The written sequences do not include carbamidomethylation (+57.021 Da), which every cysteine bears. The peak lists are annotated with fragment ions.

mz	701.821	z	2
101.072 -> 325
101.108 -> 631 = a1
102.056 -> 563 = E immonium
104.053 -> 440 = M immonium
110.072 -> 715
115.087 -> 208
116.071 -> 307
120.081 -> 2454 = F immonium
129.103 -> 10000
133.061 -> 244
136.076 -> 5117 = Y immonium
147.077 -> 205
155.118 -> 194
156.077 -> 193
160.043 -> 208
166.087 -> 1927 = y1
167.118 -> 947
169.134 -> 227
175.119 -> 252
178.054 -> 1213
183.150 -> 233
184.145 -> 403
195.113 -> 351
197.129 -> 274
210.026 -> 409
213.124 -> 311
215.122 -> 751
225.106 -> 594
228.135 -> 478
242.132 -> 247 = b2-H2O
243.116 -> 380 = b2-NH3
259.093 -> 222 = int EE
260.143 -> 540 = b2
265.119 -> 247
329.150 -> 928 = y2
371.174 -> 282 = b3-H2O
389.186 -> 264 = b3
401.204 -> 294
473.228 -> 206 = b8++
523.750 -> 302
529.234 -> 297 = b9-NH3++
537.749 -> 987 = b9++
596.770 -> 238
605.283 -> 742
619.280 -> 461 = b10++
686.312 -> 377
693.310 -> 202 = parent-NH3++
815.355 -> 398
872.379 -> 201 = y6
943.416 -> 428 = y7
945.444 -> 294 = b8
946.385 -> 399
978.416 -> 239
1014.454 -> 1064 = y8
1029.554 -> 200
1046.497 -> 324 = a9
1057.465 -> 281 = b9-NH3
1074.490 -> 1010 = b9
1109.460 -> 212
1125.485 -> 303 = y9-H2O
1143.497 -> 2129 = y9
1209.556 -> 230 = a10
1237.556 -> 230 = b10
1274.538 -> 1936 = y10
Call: KMEAAREEEYF
Chance of being right: 99%
Other candidates: -
Formula: C61H91N15O21S; Calculated mass: 1401.6235 Da; Explained intensity: 52%; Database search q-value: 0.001; Measured neutral mass: 1401.627 Da; Termini: one end was not made by the enzyme

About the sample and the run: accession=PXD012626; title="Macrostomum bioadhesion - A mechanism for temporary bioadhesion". Organism(s): Macrostomum lignano. Footprint, tail tissue or PNA pull-down proteins reduced (DTT), alkylated (iodoacetamide), digested with trypsin, chymotrypsin, V8, LysC or LysN, ZipTip C18 cleanup; nano-HPLC C18 column coupled to Q Exactive. The sample: strain: DV1; material: tail tissue; extract: deglycosylated. The peptides result from digestion with Lys-N. The instrument in this experiment was Q Exactive; ions were fragmented by HCD.